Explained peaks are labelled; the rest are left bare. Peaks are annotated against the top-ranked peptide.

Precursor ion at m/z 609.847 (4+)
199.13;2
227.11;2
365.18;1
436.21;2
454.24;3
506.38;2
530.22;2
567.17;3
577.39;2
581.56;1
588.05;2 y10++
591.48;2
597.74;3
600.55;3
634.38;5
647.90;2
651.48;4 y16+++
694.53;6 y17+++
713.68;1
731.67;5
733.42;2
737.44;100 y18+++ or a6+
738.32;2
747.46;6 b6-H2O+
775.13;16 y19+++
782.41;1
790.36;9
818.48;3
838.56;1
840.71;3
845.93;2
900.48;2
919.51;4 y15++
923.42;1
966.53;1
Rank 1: IIEENR[Label:13C(6)15N(4)]QQIQDTLNK[Label:13C(6)15N(2)]DIVIK[Label:13C(6)15N(2)] 90%
PTMs: a heavy SILAC label on R6, a heavy SILAC label on K15 and a heavy SILAC label on K20; Elemental formula: C86[13C]18H180N22[15N]8O35; Theoretical neutral mass: 2435.3594 Da; Bonds covered: 5 of 19; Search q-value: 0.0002; Species: Staphylococcus aureus; Neutral mass: 2435.359 Da

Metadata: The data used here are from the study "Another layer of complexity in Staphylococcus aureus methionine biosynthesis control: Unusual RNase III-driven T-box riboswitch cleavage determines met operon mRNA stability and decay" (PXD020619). In terms of species, the sample is from Staphylococcus aureus subsp. aureus str. Newman. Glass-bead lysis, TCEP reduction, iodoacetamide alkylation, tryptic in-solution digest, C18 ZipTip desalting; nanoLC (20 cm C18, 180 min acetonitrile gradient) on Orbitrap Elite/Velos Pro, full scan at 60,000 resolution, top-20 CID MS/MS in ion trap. Recorded for this sample: strain: Newman; material: cells; medium: chemically defined medium without methionine; treatment: methionine addition after methionine deprivation; dose: 10 mM methionine. Proteolysis: trypsin. Expect fragment mass errors of up to 0.5 m/z.